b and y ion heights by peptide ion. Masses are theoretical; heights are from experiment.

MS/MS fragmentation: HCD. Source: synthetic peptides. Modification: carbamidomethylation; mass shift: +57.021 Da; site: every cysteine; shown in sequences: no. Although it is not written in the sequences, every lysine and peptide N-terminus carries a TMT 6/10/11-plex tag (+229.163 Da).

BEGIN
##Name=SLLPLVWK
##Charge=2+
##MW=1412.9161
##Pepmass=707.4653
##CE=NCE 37
	317.2022/40 <b1+>
	376.2757/36 <y1+>
	430.2863/93 <b2+>
	436.2838/2 <y5++>
	543.3704/100 <b3+>
	562.3550/60 <y2+>
	640.4232/5 <b4+>
	661.4235/26 <y3+>
	753.5072/22 <b5+>
	774.5075/7 <y4+>
	852.5756/24 <b6+>
	871.5603/100 <y5+>
	984.6443/13 <y6+>
	1038.6549/4 <b7+>
	1097.7284/4 <y7+>
END

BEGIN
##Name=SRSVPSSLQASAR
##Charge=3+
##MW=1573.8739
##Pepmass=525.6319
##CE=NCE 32
	175.1190/76 <y1+>
	237.1553/26 <b2++>
	246.1561/9 <y2+>
	266.6455/3 <y5++>
	280.6713/50 <b3++>
	323.1876/6 <y6++>
	330.2055/35 <b4++>
	333.1881/18 <y3+>
	378.7319/15 <b5++>
	404.2252/59 <y4+>
	422.2479/21 <b6++>
	458.7460/59 <y9++>
	465.7639/41 <b7++>
	522.3060/53 <b8++>
	532.2838/79 <y5+>
	586.3353/100 <b9++>
	621.8538/71 <b10++>
	645.3679/29 <y6+>
	659.4038/12 <b4+>
	665.3698/68 <b11++>
	700.8884/38 <b12++>
	732.3999/35 <y7+>
	819.4319/32 <y8+>
	916.4847/56 <y9+>
	930.5206/9 <b7+>
	1015.5531/18 <y10+>
	1043.6046/6 <b8+>
	1102.5851/6 <y11+>
END

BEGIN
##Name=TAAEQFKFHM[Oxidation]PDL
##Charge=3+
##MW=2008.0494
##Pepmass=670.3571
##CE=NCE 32
	247.1288/7 <y2+>
	331.2179/4 <b1+>
	344.1816/79 <y3+>
	402.2550/4 <b2+>
	473.2921/5 <b3+>
	491.2170/21 <y4+>
	602.3347/14 <b4+>
	617.8635/72 <b7++>
	628.2759/5 <y5+>
	640.3390/1 <y8++>
	691.3976/82 <b8++>
	730.3933/9 <b5+>
	759.9271/100 <b9++>
	775.3444/3 <y6+>
	833.4448/36 <b10++>
	877.4617/3 <b6+>
END

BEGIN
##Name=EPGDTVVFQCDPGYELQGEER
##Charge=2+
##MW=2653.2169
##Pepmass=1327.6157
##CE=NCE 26
	175.1190/6 <y1+>
	304.1616/5 <y2+>
	359.2128/36 <b1+>
	490.2256/5 <y4+>
	618.2842/2 <y5+>
	628.3140/37 <b4+>
	729.3616/3 <b5+>
	731.3682/5 <y6+>
	828.4301/10 <b6+>
	860.4108/2 <y7+>
	927.4985/15 <b7+>
	1074.5669/5 <b8+>
	1148.5129/20 <y20++>
	1177.5483/100 <y10+>
	1202.6255/5 <b9+>
	1292.5753/3 <y11+>
	1362.6561/2 <b10+>
	1452.6060/3 <y12+>
	1477.6831/51 <b11+>
	1580.6646/2 <y13+>
	1727.7330/3 <y14+>
END